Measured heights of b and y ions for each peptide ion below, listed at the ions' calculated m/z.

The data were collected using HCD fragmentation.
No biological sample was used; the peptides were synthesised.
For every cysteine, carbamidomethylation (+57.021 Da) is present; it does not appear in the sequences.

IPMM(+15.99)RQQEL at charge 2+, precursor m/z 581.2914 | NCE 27
moz: 132.1019 y: 11 label: y1
moz: 211.1441 y: 44 label: b2
moz: 261.1445 y: 11 label: y2
moz: 342.1846 y: 8 label: b3
moz: 387.1935 y: 4 label: b6++
moz: 389.2031 y: 5 label: y3
moz: 451.2228 y: 37 label: b7++
moz: 476.2230 y: 29 label: y7++
moz: 489.2200 y: 5 label: b4
moz: 515.7441 y: 175 label: b8++
moz: 524.7493 y: 999 label: y8++
moz: 645.3211 y: 7 label: b5
moz: 673.3628 y: 19 label: y5
moz: 773.3797 y: 14 label: b6
moz: 820.3982 y: 54 label: y6
moz: 901.4382 y: 26 label: b7
moz: 951.4387 y: 119 label: y7
moz: 1030.4808 y: 8 label: b8
moz: 1048.4915 y: 131 label: y8

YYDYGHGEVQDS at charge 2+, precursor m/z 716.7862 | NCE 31
moz: 106.0499 y: 467 label: y1
moz: 221.0768 y: 791 label: y2
moz: 327.1339 y: 499 label: b2
moz: 349.1354 y: 241 label: y3
moz: 442.1609 y: 557 label: b3
moz: 448.2038 y: 41 label: y4
moz: 493.1880 y: 143 label: b8++
moz: 496.2094 y: 15 label: y9++
moz: 542.7222 y: 46 label: b9++
moz: 605.2242 y: 8 label: b4
moz: 606.7515 y: 23 label: b10++
moz: 634.2679 y: 41 label: y6
moz: 662.2457 y: 27 label: b5
moz: 771.3268 y: 448 label: y7
moz: 799.3046 y: 282 label: b6
moz: 828.3483 y: 214 label: y8
moz: 856.3260 y: 207 label: b7
moz: 985.3687 y: 999 label: b8
moz: 991.4116 y: 195 label: y9
moz: 1084.4370 y: 712 label: b9
moz: 1106.4385 y: 487 label: y10
moz: 1212.4956 y: 267 label: b10
moz: 1269.5018 y: 143 label: y11
moz: 1327.5226 y: 56 label: b11

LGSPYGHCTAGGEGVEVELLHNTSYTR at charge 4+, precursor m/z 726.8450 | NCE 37
moz: 171.1128 y: 528 label: b2
moz: 175.1190 y: 163 label: y1
moz: 258.1448 y: 135 label: b3
moz: 276.1666 y: 50 label: y2
moz: 439.2299 y: 71 label: y3
moz: 439.7094 y: 410 label: y7++
moz: 496.2514 y: 89 label: y8++
moz: 526.2620 y: 165 label: y4
moz: 552.7935 y: 103 label: y9++
moz: 579.7535 y: 34 label: b12++
moz: 617.3148 y: 76 label: y10++
moz: 627.3097 y: 225 label: y5
moz: 666.8489 y: 111 label: y11++
moz: 731.3702 y: 147 label: y12++
moz: 741.3526 y: 703 label: y6
moz: 780.9045 y: 33 label: y13++
moz: 809.4152 y: 101 label: y14++
moz: 878.4115 y: 999 label: y7
moz: 930.9579 y: 61 label: y17++
moz: 966.4765 y: 29 label: y18++
moz: 991.4955 y: 512 label: y8
moz: 1017.0004 y: 43 label: y19++
moz: 1044.4568 y: 32 label: b10
moz: 1097.0156 y: 34 label: y20++
moz: 1104.5796 y: 272 label: y9
moz: 1233.6222 y: 305 label: y10
moz: 1332.6907 y: 120 label: y11
moz: 1461.7333 y: 150 label: y12

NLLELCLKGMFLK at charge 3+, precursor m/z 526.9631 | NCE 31
moz: 147.1128 y: 193 label: y1
moz: 228.1343 y: 201 label: b2
moz: 260.1969 y: 91 label: y2
moz: 341.2183 y: 55 label: b3
moz: 362.2147 y: 43 label: y6++
moz: 407.2653 y: 36 label: y3
moz: 498.7721 y: 186 label: y8++
moz: 521.2917 y: 75 label: b9++
moz: 555.3141 y: 374 label: y9++
moz: 595.3272 y: 187 label: y5
moz: 619.8354 y: 552 label: y10++
moz: 676.3774 y: 999 label: y11++
moz: 723.4222 y: 108 label: y6
moz: 732.9195 y: 47 label: y12++
moz: 836.5063 y: 89 label: y7
moz: 996.5369 y: 131 label: y8
moz: 1109.6210 y: 92 label: y9

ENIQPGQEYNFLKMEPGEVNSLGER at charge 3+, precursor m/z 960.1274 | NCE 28
moz: 175.1190 y: 61 label: y1
moz: 244.0928 y: 894 label: b2
moz: 304.1616 y: 11 label: y2
moz: 357.1768 y: 452 label: b3
moz: 361.1830 y: 58 label: y3
moz: 474.2671 y: 15 label: y4
moz: 485.2354 y: 184 label: b4
moz: 529.2673 y: 182 label: y10++
moz: 561.2991 y: 37 label: y5
moz: 659.3088 y: 13 label: y12++
moz: 675.3420 y: 65 label: y6
moz: 723.3563 y: 48 label: y13++
moz: 774.4105 y: 73 label: y7
moz: 779.8983 y: 26 label: y14++
moz: 846.9061 y: 13 label: b14++
moz: 853.4326 y: 31 label: y15++
moz: 903.4531 y: 29 label: y8
moz: 910.4540 y: 25 label: y16++
moz: 911.4274 y: 32 label: b15++
moz: 960.4745 y: 544 label: y9
moz: 991.9857 y: 59 label: y17++
moz: 1056.5070 y: 53 label: y18++
moz: 1057.5272 y: 667 label: y10
moz: 1120.5363 y: 20 label: y19++
moz: 1149.0470 y: 59 label: y20++
moz: 1186.5698 y: 136 label: y11
moz: 1197.5734 y: 999 label: y21++
moz: 1261.6027 y: 39 label: y22++
moz: 1317.6104 y: 153 label: y12
moz: 1318.1447 y: 15 label: y23++
moz: 1320.5854 y: 37 label: b11
moz: 1445.7053 y: 58 label: y13
moz: 1558.7894 y: 28 label: y14
moz: 1705.8578 y: 19 label: y15